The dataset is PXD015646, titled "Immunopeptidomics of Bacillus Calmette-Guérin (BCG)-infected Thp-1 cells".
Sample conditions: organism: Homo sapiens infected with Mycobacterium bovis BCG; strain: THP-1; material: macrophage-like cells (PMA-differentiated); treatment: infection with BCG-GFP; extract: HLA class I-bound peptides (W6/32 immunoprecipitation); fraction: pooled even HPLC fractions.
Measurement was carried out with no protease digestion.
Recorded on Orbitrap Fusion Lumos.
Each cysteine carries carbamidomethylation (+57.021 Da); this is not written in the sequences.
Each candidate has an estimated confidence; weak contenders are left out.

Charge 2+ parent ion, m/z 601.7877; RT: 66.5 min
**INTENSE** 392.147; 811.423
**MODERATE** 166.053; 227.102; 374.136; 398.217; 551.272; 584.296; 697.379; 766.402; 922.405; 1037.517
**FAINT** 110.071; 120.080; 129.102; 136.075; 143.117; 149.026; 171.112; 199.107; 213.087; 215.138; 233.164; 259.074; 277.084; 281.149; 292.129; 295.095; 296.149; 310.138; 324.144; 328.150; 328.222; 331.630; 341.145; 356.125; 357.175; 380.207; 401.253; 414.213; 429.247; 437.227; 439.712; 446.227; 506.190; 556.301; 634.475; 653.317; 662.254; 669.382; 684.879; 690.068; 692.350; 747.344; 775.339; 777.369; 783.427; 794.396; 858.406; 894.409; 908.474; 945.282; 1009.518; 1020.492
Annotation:
- b6, 811.423
- y3, 392.147
- b3, 398.217
- y1, 166.053
- b4, 584.296
- b5, 697.379
- internal PE, 227.102
- b8, 1037.517
- y3-H2O, 374.136
- internal HWIN, 551.272
- imm. F, 120.080
- y2-H2O, 277.084
- b7, 908.474
- b6-NH3, 794.396
- a4, 556.301
- a6, 783.427
- imm. H, 110.071
- internal LHW, 437.227
- a5, 669.382
- internal PE-CO, 199.107
- internal HW, 324.144
- y4, 506.190
- y2, 295.095
- b8-NH3, 1020.492
- y3-CH4SO, 328.150
- b7-NH3++, 446.227
- internal HW-CO, 296.149
- a2, 233.164
- b3-H2O, 380.207
- internal WIN, 414.213
- internal NPE, 341.145
- a8, 1009.518
Peptide candidates: {"FLHWINPEM[Oxidation]": "firm"}
Modified residues: oxidation on M9; Precursor error: +1.5 ppm; Share of listed intensity explained: 76%; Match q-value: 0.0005; Protein: Protein SPATA31F3 (SPATA31F3, A6NFA0); Residues: 262-270